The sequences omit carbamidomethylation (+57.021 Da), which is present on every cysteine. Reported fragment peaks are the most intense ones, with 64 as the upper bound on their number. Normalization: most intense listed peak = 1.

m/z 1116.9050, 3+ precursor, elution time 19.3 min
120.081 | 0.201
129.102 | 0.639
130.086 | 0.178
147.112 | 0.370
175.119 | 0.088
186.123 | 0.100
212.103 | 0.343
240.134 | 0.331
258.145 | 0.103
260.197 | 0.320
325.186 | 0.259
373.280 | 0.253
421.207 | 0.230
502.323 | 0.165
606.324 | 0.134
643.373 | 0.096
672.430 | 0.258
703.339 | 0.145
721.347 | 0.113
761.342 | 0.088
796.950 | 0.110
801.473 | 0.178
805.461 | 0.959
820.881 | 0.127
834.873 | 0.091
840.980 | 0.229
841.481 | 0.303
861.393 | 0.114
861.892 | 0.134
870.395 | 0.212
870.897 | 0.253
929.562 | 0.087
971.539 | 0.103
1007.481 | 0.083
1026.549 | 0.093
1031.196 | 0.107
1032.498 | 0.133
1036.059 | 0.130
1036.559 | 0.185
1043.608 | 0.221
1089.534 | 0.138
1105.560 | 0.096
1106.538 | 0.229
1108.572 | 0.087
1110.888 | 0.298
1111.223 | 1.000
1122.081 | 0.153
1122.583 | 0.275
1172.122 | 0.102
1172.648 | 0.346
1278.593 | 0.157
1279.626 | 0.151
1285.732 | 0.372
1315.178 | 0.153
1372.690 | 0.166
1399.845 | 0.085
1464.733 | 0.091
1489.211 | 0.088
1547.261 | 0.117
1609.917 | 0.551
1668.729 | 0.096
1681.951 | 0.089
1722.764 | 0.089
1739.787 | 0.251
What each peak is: precursor-17^3 (1111.223), y14^2 (805.461), y1-18 (129.102), y14 (1609.917), y11 (1285.732), y1 (147.112), y10 (1172.648), int(PN) (212.103), b2-18 (240.134), y2 (260.197), y15^2 iso1 (841.481), precursor-18^3 (1110.888), y21^2 iso1 (1122.583), int(PNI) (325.186), y6 (672.430), y3 (373.280), b17^2 iso1 (870.897), b17 (1739.787), b3 (421.207), y15^2 (840.980), b10 (1106.538), y9 (1043.608), b17^2 (870.395), imm. F (120.081), y19^2 iso1 (1036.559), y1-17 (130.086), y7 (801.473), y4 (502.323), b12 (1278.593), y21^2 (1122.081), b6-18 (703.339), b10-17 (1089.534), b5 (606.324), b17-17^2 (861.892), b20^2 (1032.498), y19^2 (1036.059), b17-18^2 (861.393), b6 (721.347), y14-17^2 (796.950), y29^3 (1031.196), y18^2 (971.539), b2 (258.145), int(GK) (186.123), b16 (1668.729), y11^2 (643.373), b16^2 (834.873), y28^2 (1464.733), b17-17 (1722.764), b15^2 (761.342), y8 (929.562), b9 (1007.481)
First choice: EKYGKDATNVGDEGGFAPNILENKEGLELLK
Confidence: 0.99
Other possibilities: -
Modified residues: none
Chemical formula: C147H234N38O51
Intensity explained: 89%
Organism: Homo sapiens
Measured neutral mass: 3347.693 Da

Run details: The sample material stems from Homo sapiens. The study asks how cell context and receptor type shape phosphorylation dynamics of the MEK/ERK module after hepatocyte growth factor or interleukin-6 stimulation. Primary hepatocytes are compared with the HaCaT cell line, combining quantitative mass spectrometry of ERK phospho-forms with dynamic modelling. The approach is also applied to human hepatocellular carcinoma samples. Digestion enzyme: trypsin. How were the ions fragmented? By HCD.